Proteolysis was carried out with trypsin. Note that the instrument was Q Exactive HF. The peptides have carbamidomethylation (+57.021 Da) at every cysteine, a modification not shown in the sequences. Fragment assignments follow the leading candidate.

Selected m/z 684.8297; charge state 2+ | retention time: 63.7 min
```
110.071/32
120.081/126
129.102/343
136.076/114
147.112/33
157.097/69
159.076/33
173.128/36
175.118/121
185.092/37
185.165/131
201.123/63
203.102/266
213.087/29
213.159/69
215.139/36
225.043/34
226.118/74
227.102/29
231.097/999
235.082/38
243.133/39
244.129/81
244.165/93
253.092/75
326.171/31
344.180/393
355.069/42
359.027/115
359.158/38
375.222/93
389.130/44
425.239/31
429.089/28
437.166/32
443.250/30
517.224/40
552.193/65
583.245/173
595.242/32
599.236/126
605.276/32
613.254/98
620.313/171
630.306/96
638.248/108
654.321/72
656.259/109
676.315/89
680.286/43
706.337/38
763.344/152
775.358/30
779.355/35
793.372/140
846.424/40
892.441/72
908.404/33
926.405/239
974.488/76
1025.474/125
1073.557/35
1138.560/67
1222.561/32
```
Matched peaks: y3 = 375.222 | y5 = 605.276 | y6 = 676.315 | y7 = 763.344 | y8 = 926.405 | y9 = 1025.474 | y10 = 1138.560 | b2 = 231.097 | b3 = 344.180 | b4 = 443.250 | y8-H2O = 908.404 | b2-H2O = 213.087 | b3-H2O = 326.171 | b4-H2O = 425.239 | a2 = 203.102 | int(SA) = 159.076 | int(IV-CO) = 185.165 | int(IV) = 213.159 | int(EI-CO) = 215.139 | int(EI) = 243.133 | int(DK) = 244.129 | int(DDK) = 359.158 | int(SADD) = 389.130 | int(YSAD) = 437.166 | Imm-Y = 136.076
Possible identities:
1. TEIVYSADDKLD	secure, 99%
Mods: none
Molecular formula: C59H93N13O24
Error: -0.6 ppm
Neutral mass: 1367.645 Da
Peptide ends: one end was not made by the enzyme
Residues the ladder does not order: T1-E2, K10-D12